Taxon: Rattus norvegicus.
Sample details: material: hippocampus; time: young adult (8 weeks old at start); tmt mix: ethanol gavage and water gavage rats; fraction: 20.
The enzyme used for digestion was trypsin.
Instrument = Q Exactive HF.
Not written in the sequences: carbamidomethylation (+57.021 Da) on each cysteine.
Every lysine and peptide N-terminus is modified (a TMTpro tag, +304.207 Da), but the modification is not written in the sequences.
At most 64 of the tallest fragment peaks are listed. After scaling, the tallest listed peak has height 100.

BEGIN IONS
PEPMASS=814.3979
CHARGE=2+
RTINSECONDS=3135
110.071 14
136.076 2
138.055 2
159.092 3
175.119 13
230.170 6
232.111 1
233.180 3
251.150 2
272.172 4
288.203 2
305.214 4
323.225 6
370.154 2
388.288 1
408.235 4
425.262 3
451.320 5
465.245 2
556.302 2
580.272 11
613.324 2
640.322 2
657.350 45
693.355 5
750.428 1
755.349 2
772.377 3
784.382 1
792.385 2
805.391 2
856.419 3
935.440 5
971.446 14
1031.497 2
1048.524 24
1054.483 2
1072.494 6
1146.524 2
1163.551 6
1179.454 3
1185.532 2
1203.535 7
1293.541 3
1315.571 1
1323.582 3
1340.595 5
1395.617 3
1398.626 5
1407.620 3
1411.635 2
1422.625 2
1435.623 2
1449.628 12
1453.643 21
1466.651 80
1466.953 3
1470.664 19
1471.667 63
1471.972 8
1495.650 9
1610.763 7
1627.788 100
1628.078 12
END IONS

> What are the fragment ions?
175.119 is y1, 288.203 is y2, 425.262 is y3, 556.302 is y4, 657.350 is y5, 772.377 is y6, 935.440 is y7, 1048.524 is y8, 1163.551 is y9, 465.245 is b1, 580.272 is b2, 693.355 is b3, 856.419 is b4, 971.446 is b5, 1072.494 is b6, 1203.535 is b7, 1340.595 is b8, 408.235 is y3-NH3, 640.322 is y5-NH3, 755.349 is y6-NH3, 1031.497 is y8-NH3, 1146.524 is y9-NH3, 1054.483 is b6-H2O, 1185.532 is b7-H2O, 805.391 is precursor-H2O 2+, 1627.788 is precursor, 370.154 is internal TMH, 110.071 is imm(H), 136.076 is imm(Y), 305.214 is intact tag

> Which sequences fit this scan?
CDIYDTMHLR
P(correct): 0.99

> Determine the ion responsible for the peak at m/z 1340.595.
m/z 1340.595 is identified as b8, representing the first 8 residues (CDIYDTMH), charge 1+.